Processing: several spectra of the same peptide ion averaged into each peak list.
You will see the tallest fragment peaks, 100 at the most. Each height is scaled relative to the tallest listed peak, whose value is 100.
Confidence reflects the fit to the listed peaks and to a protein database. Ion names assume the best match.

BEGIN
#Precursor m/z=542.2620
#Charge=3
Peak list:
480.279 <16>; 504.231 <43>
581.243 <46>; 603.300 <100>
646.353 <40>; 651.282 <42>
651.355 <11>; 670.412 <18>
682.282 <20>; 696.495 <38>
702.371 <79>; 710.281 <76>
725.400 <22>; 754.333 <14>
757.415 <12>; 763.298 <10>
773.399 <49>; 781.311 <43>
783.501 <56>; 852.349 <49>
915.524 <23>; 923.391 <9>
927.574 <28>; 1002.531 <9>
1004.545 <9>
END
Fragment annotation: {"y4": 504.231, "b5": 581.243, "y5": 603.300, "a6": 682.282, "y6": 702.371, "b6": 710.281, "b7-H2O": 763.298, "y7": 773.399, "b7": 781.311, "b8": 852.349, "b9": 923.391}
Candidate peptides: {"HGWEAEAAAVVDDVR": "99%"}
Elemental formula: C70H105N21O24
Explained intensity: 61%
Order taken from the database: H1-A5, D12-R15

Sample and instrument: The sample was obtained from Zea mays. The data were collected using CID fragmentation.